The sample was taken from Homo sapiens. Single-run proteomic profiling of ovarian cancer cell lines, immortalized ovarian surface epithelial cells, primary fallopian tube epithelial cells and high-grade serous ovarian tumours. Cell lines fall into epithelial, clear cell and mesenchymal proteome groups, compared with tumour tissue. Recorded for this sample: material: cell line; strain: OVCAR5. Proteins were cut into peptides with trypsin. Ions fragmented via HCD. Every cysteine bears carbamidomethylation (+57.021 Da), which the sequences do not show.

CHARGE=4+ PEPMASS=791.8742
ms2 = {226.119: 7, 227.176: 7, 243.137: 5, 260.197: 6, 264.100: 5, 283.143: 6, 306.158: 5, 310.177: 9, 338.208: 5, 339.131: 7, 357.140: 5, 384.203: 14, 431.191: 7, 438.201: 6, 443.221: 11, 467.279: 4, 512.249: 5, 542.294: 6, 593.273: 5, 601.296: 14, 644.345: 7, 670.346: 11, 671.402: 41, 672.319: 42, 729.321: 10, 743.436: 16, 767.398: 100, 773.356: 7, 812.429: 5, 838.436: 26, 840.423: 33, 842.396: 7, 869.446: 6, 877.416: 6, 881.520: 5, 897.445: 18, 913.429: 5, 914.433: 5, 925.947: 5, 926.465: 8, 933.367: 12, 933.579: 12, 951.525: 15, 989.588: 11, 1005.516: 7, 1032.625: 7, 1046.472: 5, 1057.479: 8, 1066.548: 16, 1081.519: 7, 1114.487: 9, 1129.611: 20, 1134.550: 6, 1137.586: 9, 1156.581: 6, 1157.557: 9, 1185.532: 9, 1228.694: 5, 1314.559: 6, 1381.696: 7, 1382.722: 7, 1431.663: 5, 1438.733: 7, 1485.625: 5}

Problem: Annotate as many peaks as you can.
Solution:
ion	m/z
y2+ +MR	306.158
y3+ +H	443.221
y4+ +V	542.294
y6+ +GA	670.346
y7+ +P	767.398
y7++	384.203
y8+ +A	838.436
y9+ +L	951.525
y10+ +D	1066.548
y11+ +A	1137.586
y13+ +PF	1381.696
y14+ +G	1438.733
y20++	925.947
b5+	601.296
b6+ +A	672.319
b8+ +PA	840.423
b9+ +G	897.445
b10+ +C	1057.479
b11+ +G	1114.487
b12+ +A	1185.532
b12++	593.273
b13+ +E	1314.559
b16+ +GGG	1485.625
a8+	812.429
a9+	869.446
int PAG	226.119
int PFAD	431.191

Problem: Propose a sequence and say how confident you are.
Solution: VRSEEAPAGCGAEGGGPGSGPFADLAPGAVHMR (confidence 0.99)

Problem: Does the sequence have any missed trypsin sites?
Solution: 1 altogether: after R2.

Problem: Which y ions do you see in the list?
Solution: y2, y3, y4, y6, y7, y8, y9, y10, y11, y13, y14 and y20.

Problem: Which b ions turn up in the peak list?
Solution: b5, b6, b8, b9, b10, b11, b12, b13 and b16.

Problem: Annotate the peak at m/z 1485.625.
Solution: Peak m/z 1485.625 -> b16+: the first 16 residues (VRSEEAPAGCGAEGGG), charge 1+.